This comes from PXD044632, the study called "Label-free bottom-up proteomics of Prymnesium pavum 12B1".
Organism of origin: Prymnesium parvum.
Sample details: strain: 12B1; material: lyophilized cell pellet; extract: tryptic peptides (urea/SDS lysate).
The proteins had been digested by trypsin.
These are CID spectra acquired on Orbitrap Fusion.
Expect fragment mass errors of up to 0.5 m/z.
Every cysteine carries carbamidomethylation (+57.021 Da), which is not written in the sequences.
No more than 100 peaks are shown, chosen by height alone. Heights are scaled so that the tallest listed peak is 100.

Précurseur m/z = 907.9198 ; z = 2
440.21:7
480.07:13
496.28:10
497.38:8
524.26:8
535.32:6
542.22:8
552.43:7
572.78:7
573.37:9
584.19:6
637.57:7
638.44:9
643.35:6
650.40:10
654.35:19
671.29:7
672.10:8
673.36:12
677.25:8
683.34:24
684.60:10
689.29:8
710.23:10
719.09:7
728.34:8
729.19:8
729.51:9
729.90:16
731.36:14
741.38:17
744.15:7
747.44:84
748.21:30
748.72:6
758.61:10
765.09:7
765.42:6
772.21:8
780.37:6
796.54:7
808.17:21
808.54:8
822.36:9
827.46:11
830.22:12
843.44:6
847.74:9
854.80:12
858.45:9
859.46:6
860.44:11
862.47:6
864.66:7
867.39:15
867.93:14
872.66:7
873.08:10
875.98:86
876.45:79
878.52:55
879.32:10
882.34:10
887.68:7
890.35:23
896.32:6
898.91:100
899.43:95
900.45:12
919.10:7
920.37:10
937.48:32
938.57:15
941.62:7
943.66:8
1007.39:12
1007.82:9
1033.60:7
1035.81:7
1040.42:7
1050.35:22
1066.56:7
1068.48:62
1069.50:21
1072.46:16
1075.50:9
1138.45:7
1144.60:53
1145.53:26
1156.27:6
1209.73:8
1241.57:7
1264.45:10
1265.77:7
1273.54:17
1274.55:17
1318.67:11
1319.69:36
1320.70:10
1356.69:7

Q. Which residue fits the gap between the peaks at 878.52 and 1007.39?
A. Spacing 128.87 -> glutamate (E), residue mass 129.04.

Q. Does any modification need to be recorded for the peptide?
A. Yes. The peptide carries the following: oxidation on M13.

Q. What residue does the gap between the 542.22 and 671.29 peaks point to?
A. The gap amounts to 129.07; the matching residue is glutamate (E) at residue mass 129.04.

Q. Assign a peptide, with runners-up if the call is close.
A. ELDLAEHEMPGLM(+15.99)SAR
Chance of being right: 99%

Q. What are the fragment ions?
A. 524.26 = b5-H2O, 542.22 = b5, 572.78 = y10++, 643.35 = a6, 650.40 = y6, 671.29 = b6, 729.51 = y13++ or y7-H2O, 747.44 = y7, 780.37 = a7, 808.54 = b7, 843.44 = y15++, 860.44 = y8-H2O, 878.52 = y8, 898.91 = precursor-H2O++, 937.48 = b8, 938.57 = b8 13C, 1007.39 = y9, 1068.48 = b9, 1069.50 = b9 13C, 1144.60 = y10, 1145.53 = y10 13C, 1273.54 = y11